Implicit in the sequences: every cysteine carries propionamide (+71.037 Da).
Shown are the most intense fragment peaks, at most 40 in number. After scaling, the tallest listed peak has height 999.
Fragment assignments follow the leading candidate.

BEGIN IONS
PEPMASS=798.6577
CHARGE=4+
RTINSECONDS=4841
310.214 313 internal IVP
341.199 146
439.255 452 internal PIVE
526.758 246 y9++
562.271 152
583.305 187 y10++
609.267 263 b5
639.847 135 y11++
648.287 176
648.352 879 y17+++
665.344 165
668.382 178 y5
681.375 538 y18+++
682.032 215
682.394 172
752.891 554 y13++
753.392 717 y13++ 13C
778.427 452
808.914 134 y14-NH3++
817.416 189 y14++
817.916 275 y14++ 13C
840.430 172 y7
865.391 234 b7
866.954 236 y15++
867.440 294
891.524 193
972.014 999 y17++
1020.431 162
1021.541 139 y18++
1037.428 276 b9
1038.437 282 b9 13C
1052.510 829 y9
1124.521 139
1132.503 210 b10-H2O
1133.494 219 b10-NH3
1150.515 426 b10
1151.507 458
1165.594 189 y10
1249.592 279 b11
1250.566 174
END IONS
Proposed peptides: {"YASICQQN(+0.98)GIVPIVEPEILPDGDHDLKR": "moderate, 80%"}
Measured neutral mass: 3190.602 Da

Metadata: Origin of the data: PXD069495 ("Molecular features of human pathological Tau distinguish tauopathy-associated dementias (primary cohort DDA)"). The sample was prepared from Homo sapiens. Sample conditions: material: cerebral cortex; clinical group: chronic traumatic encephalopathy; extract: sarkosyl-insoluble fraction. Cleaved with trypsin. What were the spectra measured on? timsTOF Pro.